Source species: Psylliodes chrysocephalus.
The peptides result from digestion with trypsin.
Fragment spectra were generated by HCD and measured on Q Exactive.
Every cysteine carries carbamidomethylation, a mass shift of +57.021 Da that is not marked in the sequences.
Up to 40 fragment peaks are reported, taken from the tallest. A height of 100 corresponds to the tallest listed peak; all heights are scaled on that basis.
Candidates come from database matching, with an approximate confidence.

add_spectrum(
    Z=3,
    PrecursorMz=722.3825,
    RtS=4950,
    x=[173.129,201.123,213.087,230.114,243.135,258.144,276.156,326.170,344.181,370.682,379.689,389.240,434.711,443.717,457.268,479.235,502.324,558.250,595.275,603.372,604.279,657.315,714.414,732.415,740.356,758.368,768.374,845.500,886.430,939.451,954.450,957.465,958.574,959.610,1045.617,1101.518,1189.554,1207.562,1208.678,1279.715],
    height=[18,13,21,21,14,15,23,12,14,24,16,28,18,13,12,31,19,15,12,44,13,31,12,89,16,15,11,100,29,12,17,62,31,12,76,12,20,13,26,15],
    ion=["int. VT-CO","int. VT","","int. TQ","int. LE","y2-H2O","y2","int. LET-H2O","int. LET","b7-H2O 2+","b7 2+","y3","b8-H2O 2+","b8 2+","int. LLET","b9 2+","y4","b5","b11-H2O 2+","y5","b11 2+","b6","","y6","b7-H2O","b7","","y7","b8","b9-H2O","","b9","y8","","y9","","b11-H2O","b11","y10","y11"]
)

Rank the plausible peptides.
- DKADQVTQAYSLLETLLEK (prob. 0.99)